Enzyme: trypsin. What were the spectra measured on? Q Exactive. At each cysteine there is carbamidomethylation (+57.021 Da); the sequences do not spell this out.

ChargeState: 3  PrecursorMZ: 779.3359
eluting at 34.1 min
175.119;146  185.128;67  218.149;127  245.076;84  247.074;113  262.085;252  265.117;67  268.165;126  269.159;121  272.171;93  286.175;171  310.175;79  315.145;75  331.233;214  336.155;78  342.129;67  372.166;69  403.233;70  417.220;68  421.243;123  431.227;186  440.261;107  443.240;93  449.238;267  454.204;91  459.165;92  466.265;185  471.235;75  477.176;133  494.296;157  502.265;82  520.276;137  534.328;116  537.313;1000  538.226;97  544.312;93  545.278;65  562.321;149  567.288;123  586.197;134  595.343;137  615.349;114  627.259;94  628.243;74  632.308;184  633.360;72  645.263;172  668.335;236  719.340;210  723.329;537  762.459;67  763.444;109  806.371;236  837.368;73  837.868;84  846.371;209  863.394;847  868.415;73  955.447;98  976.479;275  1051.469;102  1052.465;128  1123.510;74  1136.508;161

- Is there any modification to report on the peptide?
  Modifications to report: none.

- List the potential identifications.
  TCTNPAPDGGGATCLGSSSQNQR
Match probability: 0.99
Also possible: nothing close

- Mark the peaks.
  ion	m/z
y1	175.119
y3	417.220
y4	545.278
y5	632.308
y6	719.340
y7	806.371
y8	863.394
y9	976.479
y10	1136.508
y17(2+)	846.371
b2	262.085
b4	477.176
b6	645.263
y17-H2O(2+)	837.368
b4-H2O	459.165
b6-H2O	627.259
b6-NH3	628.243
y17-H2O(2+) iso1	837.868

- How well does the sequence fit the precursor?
  The calculated value is m/z 779.3379, and the resulting error is -2.5 ppm.

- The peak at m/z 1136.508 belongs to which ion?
  m/z 1136.508 corresponds to y10, i.e. the last 10 residues (CLGSSSQNQR), charge 1+.